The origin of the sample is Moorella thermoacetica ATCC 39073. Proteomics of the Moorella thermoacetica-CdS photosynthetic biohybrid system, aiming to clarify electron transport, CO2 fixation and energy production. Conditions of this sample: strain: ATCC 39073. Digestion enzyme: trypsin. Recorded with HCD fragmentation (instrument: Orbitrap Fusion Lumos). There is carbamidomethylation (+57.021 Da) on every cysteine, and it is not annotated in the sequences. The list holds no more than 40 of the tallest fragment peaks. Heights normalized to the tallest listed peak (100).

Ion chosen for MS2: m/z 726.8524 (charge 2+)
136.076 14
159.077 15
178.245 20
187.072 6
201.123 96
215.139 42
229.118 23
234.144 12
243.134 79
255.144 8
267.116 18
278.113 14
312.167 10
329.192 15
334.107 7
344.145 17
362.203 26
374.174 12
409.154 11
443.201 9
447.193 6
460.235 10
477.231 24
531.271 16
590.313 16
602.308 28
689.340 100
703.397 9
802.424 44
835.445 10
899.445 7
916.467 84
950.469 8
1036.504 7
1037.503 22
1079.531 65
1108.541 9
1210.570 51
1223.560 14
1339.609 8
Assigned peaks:
| m/z | ion |
|---|---|
| 136.076 | immonium Y |
| 159.077 | int. SA |
| 201.123 | int. LS |
| 215.139 | a2 |
| 243.134 | b2 |
| 255.144 | y2-NH3 |
| 278.113 | int. YN |
| 312.167 | y3-NH3 |
| 329.192 | y3 |
| 374.174 | b3 |
| 409.154 | int. MYN |
| 460.235 | y4 |
| 531.271 | y5 |
| 602.308 | y6 |
| 689.340 | y7 |
| 802.424 | y8 |
| 899.445 | y9-NH3 |
| 916.467 | y9 |
| 1079.531 | y10 |
| 1210.570 | y11 |
| 1339.609 | y12 |
Candidate sequences:
- LEMYNLSAAMGPR | 0.99
Modified residues: none; Elemental formula: C62H101N17O19S2; Monoisotopic mass: 1451.6901 Da; Error: +0.1 ppm; Intensity explained: 74%; Backbone bonds with an ion: 10 of 12; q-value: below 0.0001; Precursor neutral mass: 1451.690 Da; Stretches of unproven order: G11-R13
Apparently also in the isolation window: DLDASDMLIDGASK, 2+, precursor 725.84. Ions: b2 229.118, y2 234.144, b3 344.145, y4 362.203, y5 477.231, y6 590.313, y7 703.397, y10 1036.504